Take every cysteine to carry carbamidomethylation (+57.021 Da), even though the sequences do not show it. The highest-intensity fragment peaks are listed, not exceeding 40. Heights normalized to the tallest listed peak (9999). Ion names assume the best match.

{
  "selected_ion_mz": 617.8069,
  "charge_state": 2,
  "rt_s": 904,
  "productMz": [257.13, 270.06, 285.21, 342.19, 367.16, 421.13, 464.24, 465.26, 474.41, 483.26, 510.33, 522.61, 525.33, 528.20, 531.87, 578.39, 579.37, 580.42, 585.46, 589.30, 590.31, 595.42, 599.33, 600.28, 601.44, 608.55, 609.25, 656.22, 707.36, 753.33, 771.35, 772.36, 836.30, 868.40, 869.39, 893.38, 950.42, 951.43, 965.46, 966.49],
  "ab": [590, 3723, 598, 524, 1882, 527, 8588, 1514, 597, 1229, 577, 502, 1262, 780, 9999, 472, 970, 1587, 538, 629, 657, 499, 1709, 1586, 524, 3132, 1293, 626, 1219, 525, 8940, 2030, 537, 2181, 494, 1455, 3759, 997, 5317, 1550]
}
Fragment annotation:
y3	270.06
y4	367.16
y5	464.24
y6	579.37
y7	707.36
y8	836.30
y9	893.38
y10	950.42
y11++	525.33
y13++	589.30
b4	285.21
b5	342.19
b7	528.20
b8	656.22
b9	771.35
b10	868.40
b11	965.46
b11++	483.26
b12++	531.87
b7-H2O	510.33
b9-H2O	753.33
a4	257.13
b13++ or y13-H2O++	580.42
precursor-H2O++	608.55
y5 iso1	465.26
b9 iso1	772.36
b10 iso1	869.39
y10 iso1	951.43
b11 iso1	966.49
Best hit: GGAVGGEKDPPPPG
Certainty: 0.99
Other contenders: nothing close
Modifications: none | Chemical formula: C53H83N15O19 | Calculated mass: 1233.5990 Da | Precursor error: +0.2 ppm | Explained intensity: 88% | Bond coverage: 11 of 13 | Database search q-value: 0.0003 | Specificity: one end was not made by the enzyme | Order not shown by the fragments: G2-A3, P13-G14

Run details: Sample conditions: run type: standard; material: synthetic tryptic peptide pool. Precursors were fragmented using CID; instrument: Orbitrap Fusion ETD. Fragment m/z values are accurate only to about 0.5. The peptides are synthetic standards.